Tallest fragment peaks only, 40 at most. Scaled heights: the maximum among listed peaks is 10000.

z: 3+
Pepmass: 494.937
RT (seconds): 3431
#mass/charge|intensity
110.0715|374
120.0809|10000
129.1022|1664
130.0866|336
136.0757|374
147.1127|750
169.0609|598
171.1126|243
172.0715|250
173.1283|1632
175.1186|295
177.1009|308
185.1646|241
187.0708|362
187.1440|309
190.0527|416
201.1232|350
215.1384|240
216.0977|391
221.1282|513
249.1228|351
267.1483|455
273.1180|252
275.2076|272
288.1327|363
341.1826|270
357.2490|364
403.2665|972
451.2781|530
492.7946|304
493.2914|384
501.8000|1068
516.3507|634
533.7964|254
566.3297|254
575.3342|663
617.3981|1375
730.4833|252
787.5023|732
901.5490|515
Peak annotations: y1 = 147.1127, y2 = 275.2076, y4 = 403.2665, y5 = 516.3507, y6 = 617.3981, y7 = 730.4833, y8 = 787.5023, y9 = 901.5490, y9^2 = 451.2781, y10^2 = 501.8000, y11^2 = 575.3342, b2 = 187.0708, y1-18 = 129.1022, y1-17 = 130.0866, y10-18^2 = 492.7946, y10-17^2 = 493.2914, y11-18^2 = 566.3297, b2-18 = 169.0609, internal-GL = 171.1126, internal-NG = 172.0715, internal-LT-28 = 187.1440, internal-LT = 215.1384, internal-TN = 216.0977, internal-FT-28 = 221.1282, internal-FT = 249.1228, internal-TNG = 273.1180, Imm-F = 120.0809
Assignment: EGFFTNGLTLGAKK, confident, 99%
PTMs: none | Chemical formula: C68H107N17O20 | Calculated monoisotopic mass: 1481.7878 Da | Share of listed intensity explained: 81% | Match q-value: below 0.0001 | Neutral mass: 1481.789 Da

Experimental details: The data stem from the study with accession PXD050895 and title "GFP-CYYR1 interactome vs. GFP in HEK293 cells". The sample was sourced from Homo sapiens. Peptides were produced with trypsin as the protease. The peptide ions were fragmented by HCD; the mass spectrometer was Q Exactive HF-X.